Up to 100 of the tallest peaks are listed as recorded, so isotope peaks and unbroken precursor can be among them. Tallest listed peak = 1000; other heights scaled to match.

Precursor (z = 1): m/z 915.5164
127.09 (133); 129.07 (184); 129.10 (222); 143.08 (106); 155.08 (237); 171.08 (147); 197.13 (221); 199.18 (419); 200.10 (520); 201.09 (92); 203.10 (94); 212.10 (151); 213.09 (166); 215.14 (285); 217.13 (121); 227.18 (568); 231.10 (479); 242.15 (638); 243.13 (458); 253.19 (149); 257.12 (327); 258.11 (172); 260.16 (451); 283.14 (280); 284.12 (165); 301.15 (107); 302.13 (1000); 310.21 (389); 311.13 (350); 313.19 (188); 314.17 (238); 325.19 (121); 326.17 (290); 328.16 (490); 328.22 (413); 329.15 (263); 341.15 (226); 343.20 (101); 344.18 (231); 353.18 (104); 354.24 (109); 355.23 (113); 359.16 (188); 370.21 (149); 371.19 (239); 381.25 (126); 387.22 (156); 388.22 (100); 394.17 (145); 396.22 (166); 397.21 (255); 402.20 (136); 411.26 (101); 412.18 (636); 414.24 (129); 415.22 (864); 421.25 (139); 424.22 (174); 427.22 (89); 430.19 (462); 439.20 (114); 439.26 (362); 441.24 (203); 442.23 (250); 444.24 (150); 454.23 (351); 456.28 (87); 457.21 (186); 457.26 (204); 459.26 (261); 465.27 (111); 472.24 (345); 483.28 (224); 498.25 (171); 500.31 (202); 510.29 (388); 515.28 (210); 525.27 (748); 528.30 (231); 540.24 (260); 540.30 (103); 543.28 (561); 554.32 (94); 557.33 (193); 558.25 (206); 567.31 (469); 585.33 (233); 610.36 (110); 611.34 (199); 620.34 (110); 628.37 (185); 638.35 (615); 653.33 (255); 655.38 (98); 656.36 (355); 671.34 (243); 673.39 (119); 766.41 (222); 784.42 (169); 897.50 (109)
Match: ILTEAGAQL (0.99)
Mods: none
Calculated monoisotopic mass: 914.5073 Da
Mass error: +2.0 ppm
Bond coverage: 7 of 8
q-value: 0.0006
Organism: Homo sapiens
Measured neutral mass: 914.509 Da
Explained peaks: 302.13 internal-TEA, 415.22 internal-LTEA, 242.15 y2-18, 638.35 b7-18, 227.18 b2, 200.10 internal-AGA, 328.16 internal-AGAQ, 567.31 b6-18, 260.16 y2, 199.18 a2, 328.22 b3, 510.29 b5-18, 439.26 b4-18, 656.36 b7, 257.12 internal-GAQ, 326.17 internal-LTE-18, 329.15 internal-EAGA, 459.26 y5, 442.23 y5-17, 671.34 y7-18, 371.19 y4-17, 585.33 b6, 344.18 internal-LTE, 528.30 b5, 766.41 b8-18, 457.26 b4, 500.31 a5, 557.33 a6, 359.16 internal-TEAG, 313.19 y3-18, 628.37 a7, 258.11 internal-EAG, 784.42 b8, 284.12 internal-TEA-18, 370.21 y4-18, 897.50 parent-18, 388.22 y4

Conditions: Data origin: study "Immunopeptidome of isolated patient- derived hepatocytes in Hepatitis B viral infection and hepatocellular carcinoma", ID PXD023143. The sample derives from Homo sapiens. Conditions of this sample: extract: HLA-I bound peptides (immunoprecipitation). No protease digestion was performed before the peptides were measured. Tandem mass spectra were obtained on Orbitrap Fusion Lumos by means of HCD fragmentation.